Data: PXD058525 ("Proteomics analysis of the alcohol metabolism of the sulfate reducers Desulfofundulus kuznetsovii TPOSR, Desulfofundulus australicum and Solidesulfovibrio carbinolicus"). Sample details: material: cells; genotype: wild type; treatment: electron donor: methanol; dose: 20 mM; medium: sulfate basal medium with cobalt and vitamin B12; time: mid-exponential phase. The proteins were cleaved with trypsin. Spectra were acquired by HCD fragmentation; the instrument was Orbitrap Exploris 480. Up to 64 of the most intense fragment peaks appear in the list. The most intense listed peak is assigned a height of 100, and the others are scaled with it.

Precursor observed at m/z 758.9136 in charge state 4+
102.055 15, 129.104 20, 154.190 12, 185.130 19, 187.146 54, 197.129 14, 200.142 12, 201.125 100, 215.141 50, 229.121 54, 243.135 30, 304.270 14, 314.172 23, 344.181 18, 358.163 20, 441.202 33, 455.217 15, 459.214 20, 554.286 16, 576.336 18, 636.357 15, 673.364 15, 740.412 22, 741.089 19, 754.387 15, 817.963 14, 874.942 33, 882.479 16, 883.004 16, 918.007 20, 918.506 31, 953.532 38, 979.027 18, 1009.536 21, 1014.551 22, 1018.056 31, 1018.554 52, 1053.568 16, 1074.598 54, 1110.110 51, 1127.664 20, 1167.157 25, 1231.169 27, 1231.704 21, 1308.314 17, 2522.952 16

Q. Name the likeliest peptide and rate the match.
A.
* DLETIELALEAAETGHLVLSTLHTVSAAK, near certain

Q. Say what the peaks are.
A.
102.055,Imm-E
129.104,y1-H2O
185.130,internal LA
187.146,internal TI-CO
197.129,internal TI-H2O
200.142,y2-H2O
201.125,a2
215.141,internal TI
229.121,b2
243.135,internal LE
314.172,internal ELA
344.181,internal LET
358.163,b3
441.202,b4-H2O
459.214,b4
554.286,b5-H2O
576.336,y6
740.412,y22+++
817.963,y16++
882.479,y17++
918.007,y18++
918.506,y18++ 13C
953.532,y19++
1009.536,y20-NH3++
1014.551,y10
1018.056,y20++
1018.554,y20++ 13C
1053.568,b20++
1074.598,y21++
1110.110,y22++
1127.664,y11
1231.169,y24++